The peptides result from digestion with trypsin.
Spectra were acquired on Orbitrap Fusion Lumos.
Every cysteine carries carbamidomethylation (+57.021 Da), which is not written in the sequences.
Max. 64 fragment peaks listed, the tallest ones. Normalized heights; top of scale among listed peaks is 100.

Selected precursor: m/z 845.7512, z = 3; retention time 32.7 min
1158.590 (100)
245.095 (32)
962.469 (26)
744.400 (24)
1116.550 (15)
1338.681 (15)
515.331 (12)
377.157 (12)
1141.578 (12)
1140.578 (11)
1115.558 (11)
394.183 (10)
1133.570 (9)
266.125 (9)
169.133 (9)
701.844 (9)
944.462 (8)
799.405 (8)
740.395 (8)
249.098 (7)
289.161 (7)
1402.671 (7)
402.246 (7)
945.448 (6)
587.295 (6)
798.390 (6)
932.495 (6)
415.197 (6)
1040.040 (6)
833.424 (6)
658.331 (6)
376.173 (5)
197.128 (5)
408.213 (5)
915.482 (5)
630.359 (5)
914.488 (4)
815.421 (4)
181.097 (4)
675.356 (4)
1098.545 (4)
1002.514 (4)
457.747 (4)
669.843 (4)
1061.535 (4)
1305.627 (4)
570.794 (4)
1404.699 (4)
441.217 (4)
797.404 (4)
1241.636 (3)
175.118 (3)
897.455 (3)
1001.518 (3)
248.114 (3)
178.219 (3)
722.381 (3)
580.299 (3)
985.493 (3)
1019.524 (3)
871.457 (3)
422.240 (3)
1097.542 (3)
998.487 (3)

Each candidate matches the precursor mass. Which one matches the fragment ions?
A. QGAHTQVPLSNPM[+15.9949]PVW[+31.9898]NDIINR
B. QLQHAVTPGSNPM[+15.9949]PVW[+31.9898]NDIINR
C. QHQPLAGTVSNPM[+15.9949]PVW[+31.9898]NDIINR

C

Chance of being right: 85%
Annotated peaks: int. PV-CO 169.133; y1 175.118; int. PV 197.128; int. PM[+15.9949] 245.095; b2-H2O 248.114; b2-NH3 249.098; b2 266.125; y2 289.161; b3-H2O 376.173; b3-NH3 377.157; b3 394.183; y3 402.246; b8-H2O++ 408.213; int. PVW[+31.9898] 415.197; int. PM[+15.9949]PV 441.217; b9-H2O++ 457.747; y4 515.331; y9-H2O++ 570.794; b5-NH3 587.295; y5 630.359; b6-NH3 658.331; y11-CH4SO++ 669.843; b6 675.356; y11++ 701.844; y6 744.400; b8-H2O 815.421; b8 833.424; b9-H2O 914.488; b9 932.495; y7-H2O 944.462; y7-NH3 945.448; y7 962.469; b10-H2O 1001.518; b10-H2O 13C 1002.514; b10 1019.524; y8 1061.535; b11-H2O 1115.558; b11-NH3 1116.550; b11 1133.570; y9-H2O 1140.578; y9-H2O 13C 1141.578; y9 1158.590; y10 1305.627; y11-CH4SO 1338.681; y11 1402.671